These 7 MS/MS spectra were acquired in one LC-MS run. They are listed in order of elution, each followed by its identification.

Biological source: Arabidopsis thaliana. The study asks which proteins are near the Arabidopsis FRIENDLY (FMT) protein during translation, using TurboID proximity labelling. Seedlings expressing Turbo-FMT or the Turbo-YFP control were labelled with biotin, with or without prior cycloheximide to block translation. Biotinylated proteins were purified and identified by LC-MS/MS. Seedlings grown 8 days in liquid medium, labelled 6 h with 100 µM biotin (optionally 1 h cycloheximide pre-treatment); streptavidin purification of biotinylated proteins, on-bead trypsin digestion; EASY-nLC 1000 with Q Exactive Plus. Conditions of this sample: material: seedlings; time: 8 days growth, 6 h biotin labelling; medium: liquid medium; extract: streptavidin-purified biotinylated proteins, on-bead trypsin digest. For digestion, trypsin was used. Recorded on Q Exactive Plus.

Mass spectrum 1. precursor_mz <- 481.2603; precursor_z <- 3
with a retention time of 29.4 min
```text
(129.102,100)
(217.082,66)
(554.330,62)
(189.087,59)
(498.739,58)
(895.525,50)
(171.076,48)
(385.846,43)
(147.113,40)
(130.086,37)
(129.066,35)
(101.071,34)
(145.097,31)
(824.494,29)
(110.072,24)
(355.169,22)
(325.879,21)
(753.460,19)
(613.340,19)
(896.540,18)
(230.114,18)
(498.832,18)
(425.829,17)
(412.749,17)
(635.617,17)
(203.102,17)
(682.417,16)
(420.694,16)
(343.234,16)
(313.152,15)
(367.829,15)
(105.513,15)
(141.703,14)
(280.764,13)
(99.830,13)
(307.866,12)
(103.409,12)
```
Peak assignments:
101.071,Imm-Q
129.102,y(1)-H2O
130.086,y(1)-NH3
147.113,y(1)
189.087,a(2)
217.082,b(2)
343.234,y(3)
412.749,y(8)++
554.330,y(5)
613.340,y(12)++
682.417,y(6)
753.460,y(7)
824.494,y(8)
895.525,y(9)
Putative peptide: TDTTQAAAKPNPVK
Confidence: high

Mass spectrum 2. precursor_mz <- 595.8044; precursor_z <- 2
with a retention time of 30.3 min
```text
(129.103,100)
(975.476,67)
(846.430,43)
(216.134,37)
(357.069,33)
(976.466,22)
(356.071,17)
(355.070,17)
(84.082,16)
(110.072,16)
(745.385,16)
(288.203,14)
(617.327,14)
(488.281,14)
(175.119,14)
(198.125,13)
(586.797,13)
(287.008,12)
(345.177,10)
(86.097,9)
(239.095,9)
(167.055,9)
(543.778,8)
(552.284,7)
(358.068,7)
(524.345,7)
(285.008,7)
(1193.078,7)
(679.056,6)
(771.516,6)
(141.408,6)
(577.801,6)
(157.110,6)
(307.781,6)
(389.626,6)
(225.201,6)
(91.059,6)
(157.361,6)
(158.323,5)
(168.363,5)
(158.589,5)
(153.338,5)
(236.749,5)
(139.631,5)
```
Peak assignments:
84.082,Imm-K-NH3
86.097,Imm-L/I
157.110,y(1)-H2O
175.119,y(1)
198.125,b(2)-H2O
216.134,b(2)
288.203,y(2)
345.177,b(3)
488.281,y(4)
543.778,y(9)-NH3++
552.284,y(9)++
586.797,precursor-H2O++
617.327,y(5)
745.385,y(6)
846.430,y(7)
975.476,y(8)
Putative peptide: SKETQEAELR
Confidence: high

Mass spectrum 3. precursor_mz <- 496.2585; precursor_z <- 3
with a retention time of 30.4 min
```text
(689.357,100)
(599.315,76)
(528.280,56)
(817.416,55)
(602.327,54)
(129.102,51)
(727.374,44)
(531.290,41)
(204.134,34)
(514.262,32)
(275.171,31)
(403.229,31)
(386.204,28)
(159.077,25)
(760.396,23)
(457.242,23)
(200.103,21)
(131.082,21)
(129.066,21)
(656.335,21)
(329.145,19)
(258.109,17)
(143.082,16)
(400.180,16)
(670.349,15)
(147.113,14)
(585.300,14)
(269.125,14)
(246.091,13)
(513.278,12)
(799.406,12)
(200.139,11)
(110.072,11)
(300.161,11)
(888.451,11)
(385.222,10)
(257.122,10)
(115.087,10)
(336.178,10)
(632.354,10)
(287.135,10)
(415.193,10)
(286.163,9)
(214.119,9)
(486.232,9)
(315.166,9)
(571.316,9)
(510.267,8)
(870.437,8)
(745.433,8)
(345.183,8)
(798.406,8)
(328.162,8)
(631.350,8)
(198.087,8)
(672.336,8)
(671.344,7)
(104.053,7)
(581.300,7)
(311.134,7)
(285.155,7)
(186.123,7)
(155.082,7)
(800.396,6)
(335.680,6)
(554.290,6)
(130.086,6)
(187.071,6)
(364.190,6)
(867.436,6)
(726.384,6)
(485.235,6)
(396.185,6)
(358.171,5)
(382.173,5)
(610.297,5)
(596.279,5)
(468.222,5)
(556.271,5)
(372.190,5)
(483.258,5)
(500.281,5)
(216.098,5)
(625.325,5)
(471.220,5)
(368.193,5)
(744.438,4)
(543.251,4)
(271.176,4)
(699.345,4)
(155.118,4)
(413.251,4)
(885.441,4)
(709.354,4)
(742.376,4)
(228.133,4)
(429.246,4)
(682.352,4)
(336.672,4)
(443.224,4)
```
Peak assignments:
115.087,internal AA-CO
129.066,internal AG
129.102,y(1)-H2O
130.086,y(1)-NH3
131.082,internal AS-CO
143.082,internal AA
147.113,y(1)
159.077,internal AS
186.123,y(2)-H2O
187.071,internal DA
198.087,internal GAS-H2O
200.103,internal AQ
200.139,b(2)
204.134,y(2)
214.119,internal AAA
216.098,internal GAS
257.122,internal QQ
258.109,internal DAA
269.125,internal SAQ-H2O
275.171,y(3)
285.155,internal AAAA
287.135,internal SAQ
300.161,b(7)++
315.166,b(3)
328.162,internal AQQ
329.145,internal DAAA
335.680,b(8)++
336.178,y(7)-H2O++
336.672,y(7)-NH3++
345.183,y(7)++
358.171,internal ASAQ
364.190,b(9)++
368.193,b(4)-H2O
372.190,y(8)-NH3++
385.222,y(4)-H2O
386.204,b(4)
403.229,y(4)
415.193,internal SAQQ
429.246,a(5)
443.224,b(11)++
457.242,b(5)
500.281,a(6)
510.267,b(6)-H2O
514.262,y(5)-NH3
528.280,b(6)
531.290,y(5)
571.316,a(7)
581.300,b(7)-H2O
585.300,y(6)-NH3
599.315,b(7)
602.327,y(6)
670.349,b(8)
671.344,y(7)-H2O
672.336,y(7)-NH3
689.357,y(7)
727.374,b(9)
742.376,y(8)-H2O
760.396,y(8)
798.406,b(10)
799.406,y(9)-H2O
800.396,y(9)-NH3
817.416,y(9)
867.436,b(11)-H2O
870.437,y(10)-H2O
885.441,b(11)
888.451,y(10)
Putative peptide: AKDAAAAAGASAQQAGK
Confidence: high

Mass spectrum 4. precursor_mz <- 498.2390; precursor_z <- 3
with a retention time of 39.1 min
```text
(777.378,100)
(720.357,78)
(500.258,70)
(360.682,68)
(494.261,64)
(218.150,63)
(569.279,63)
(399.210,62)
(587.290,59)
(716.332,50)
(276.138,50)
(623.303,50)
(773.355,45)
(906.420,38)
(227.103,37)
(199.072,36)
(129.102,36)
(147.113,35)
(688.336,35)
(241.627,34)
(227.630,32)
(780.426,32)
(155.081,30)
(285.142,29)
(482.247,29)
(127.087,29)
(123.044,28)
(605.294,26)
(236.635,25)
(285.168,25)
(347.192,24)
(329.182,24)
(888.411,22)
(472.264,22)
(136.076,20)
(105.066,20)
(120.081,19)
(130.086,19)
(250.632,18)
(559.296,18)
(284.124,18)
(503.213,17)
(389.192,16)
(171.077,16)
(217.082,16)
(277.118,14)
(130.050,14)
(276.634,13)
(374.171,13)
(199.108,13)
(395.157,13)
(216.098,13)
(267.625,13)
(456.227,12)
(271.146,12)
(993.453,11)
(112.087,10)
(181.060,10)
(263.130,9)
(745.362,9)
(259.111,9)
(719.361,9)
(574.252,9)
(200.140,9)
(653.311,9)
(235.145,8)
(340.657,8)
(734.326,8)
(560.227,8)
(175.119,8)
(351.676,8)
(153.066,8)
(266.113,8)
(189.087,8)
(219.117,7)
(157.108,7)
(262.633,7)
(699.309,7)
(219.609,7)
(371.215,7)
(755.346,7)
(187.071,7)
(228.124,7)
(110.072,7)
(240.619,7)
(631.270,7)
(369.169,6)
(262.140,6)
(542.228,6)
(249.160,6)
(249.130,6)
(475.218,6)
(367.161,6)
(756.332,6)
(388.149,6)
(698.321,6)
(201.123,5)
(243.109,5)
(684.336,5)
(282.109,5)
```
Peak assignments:
112.087,Imm-R-NH3
120.081,Imm-F
127.087,internal GP-CO
129.102,y(1)-H2O
130.086,y(1)-NH3
147.113,y(1)
155.081,internal GP
171.077,internal TS-H2O
187.071,internal EG
189.087,internal TS
199.072,internal SE-H2O
199.108,internal PE-CO
200.140,y(2)-H2O
201.123,y(2)-NH3
216.098,internal NT
217.082,internal SE
218.150,y(2)
227.103,internal PE
241.627,b(4)-H2O++
243.109,internal QN
250.632,b(4)++
266.113,internal EGP-H2O
277.118,internal EF
284.124,internal EGP
285.142,b(5)-H2O++
285.168,b(2)
329.182,y(3)-H2O
347.192,y(3)
351.676,y(6)-H2O++
360.682,y(6)++
371.215,a(3)
374.171,internal PEF
389.192,y(7)++
399.210,b(3)
472.264,a(4)
482.247,b(4)-H2O
494.261,y(4)
500.258,b(4)
503.213,internal PEFE
559.296,a(5)
569.279,b(5)-H2O
574.252,internal PEFEA
587.290,b(5)
605.294,y(5)-H2O
623.303,y(5)
688.336,a(6)
698.321,b(6)-H2O
699.309,b(6)-NH3
716.332,b(6)
720.357,y(6)
745.362,a(7)
755.346,b(7)-H2O
756.332,b(7)-NH3
773.355,b(7)
777.378,y(7)
888.411,y(8)-H2O
906.420,y(8)
993.453,y(9)
Putative peptide: RQNTSEGPEFEAK
Confidence: high

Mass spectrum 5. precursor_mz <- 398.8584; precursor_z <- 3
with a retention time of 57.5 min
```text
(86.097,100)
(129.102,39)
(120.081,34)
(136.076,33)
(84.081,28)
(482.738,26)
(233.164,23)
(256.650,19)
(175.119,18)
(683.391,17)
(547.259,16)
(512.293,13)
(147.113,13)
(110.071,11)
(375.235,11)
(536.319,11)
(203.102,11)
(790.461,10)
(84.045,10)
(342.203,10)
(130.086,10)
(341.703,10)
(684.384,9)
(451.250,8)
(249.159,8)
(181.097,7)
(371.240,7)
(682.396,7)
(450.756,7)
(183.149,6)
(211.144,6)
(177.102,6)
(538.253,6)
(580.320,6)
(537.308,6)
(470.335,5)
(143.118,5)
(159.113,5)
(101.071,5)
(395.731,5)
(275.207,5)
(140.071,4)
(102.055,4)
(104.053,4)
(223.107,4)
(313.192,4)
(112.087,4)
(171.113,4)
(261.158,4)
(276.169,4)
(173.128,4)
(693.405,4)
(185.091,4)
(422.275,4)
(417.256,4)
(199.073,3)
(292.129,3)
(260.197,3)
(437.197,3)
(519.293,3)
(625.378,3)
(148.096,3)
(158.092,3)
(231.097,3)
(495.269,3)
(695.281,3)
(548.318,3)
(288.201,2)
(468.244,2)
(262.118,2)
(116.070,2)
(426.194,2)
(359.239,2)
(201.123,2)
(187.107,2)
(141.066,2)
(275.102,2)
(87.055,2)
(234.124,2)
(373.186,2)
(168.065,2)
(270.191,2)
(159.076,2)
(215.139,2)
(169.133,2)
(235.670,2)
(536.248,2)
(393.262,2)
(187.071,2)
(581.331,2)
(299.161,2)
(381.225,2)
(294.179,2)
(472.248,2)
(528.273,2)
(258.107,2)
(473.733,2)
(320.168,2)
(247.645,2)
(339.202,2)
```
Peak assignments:
84.045,Imm-E-H2O
86.097,Imm-L/I
102.055,Imm-E
104.053,Imm-M
112.087,Imm-R-NH3
158.092,y(1)-NH3
175.119,y(1)
203.102,a(2)
231.097,b(2)
426.194,y(6)++
437.197,y(3)
473.733,y(7)-H2O++
482.738,y(7)++
528.273,internal ELRE
538.253,y(8)-H2O++
547.259,y(8)++
695.281,y(5)
Putative peptide: TELREEMMR
Confidence: high

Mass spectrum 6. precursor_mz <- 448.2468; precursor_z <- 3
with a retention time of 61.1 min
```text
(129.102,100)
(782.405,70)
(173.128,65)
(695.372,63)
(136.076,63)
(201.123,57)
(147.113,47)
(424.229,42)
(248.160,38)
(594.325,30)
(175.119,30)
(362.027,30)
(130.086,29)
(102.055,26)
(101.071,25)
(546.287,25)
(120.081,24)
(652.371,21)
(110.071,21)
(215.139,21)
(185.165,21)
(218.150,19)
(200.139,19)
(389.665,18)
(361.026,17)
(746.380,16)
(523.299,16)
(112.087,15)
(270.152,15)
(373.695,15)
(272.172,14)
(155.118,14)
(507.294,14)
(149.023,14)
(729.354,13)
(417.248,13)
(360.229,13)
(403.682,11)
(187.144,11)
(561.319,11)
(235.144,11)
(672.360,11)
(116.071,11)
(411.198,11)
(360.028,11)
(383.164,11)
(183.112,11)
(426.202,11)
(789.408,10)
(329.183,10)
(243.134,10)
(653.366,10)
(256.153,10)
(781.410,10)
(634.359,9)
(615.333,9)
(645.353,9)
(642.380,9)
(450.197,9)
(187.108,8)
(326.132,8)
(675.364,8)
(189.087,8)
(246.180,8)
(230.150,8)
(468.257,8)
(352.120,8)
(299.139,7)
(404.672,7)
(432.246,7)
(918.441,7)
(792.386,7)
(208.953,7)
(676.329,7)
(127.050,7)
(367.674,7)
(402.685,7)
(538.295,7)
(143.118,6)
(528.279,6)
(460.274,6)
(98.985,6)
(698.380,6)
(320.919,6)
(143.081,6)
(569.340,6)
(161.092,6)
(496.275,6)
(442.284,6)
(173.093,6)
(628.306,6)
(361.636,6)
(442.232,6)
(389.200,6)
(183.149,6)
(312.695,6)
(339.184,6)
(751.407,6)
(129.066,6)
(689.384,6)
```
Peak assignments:
101.071,Imm-Q
102.055,Imm-E
112.087,Imm-R-NH3
175.119,y(1)
183.112,b(2)-NH3
200.139,b(2)
339.184,y(8)+++
417.248,y(3)
528.279,y(4)-H2O
546.287,y(4)
569.340,b(5)
645.353,y(5)
698.380,b(6)
Putative peptide: KAQLQEVELER
Confidence: fairly high

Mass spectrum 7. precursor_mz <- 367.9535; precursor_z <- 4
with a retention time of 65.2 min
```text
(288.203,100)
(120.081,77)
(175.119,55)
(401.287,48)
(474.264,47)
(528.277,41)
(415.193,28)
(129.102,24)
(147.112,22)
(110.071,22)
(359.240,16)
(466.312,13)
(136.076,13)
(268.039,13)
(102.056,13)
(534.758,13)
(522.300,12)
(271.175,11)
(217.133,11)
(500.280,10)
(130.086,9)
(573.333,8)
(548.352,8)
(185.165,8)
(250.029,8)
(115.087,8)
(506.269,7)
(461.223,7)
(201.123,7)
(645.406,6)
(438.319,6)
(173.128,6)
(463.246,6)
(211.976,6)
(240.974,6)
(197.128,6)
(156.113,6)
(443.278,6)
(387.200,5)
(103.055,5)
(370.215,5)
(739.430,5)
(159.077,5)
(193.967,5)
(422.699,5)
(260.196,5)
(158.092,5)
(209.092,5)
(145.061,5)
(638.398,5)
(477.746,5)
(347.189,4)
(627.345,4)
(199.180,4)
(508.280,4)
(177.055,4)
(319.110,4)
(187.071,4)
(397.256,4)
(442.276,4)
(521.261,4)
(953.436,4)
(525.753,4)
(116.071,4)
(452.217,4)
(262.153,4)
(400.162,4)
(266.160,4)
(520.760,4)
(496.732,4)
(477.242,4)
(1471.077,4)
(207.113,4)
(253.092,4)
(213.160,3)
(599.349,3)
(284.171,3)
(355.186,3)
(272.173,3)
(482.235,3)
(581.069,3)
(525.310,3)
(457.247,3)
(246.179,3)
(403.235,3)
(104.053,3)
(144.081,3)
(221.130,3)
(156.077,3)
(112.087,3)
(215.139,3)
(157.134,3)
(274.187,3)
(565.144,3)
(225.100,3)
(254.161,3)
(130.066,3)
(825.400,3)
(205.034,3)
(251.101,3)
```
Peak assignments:
102.056,Imm-E
110.071,Imm-H
112.087,Imm-R-NH3
120.081,Imm-F
145.061,a(2)
158.092,y(1)-NH3
175.119,y(1)
271.175,y(2)-NH3
288.203,y(2)
401.287,y(3)
452.217,b(8)-H2O++
461.223,b(8)++
525.753,b(9)-H2O++
534.758,b(9)++
548.352,y(4)
645.406,y(5)
Putative peptide: DGEHKKEPFILR
Confidence: fairly high
Likely also present: RPLVLQLHK (3+), giving y(1) 147.112, b(2) 254.161, y(2) 284.171, y(3) 397.256, b(4) 466.312, y(4) 525.310, y(5) 638.398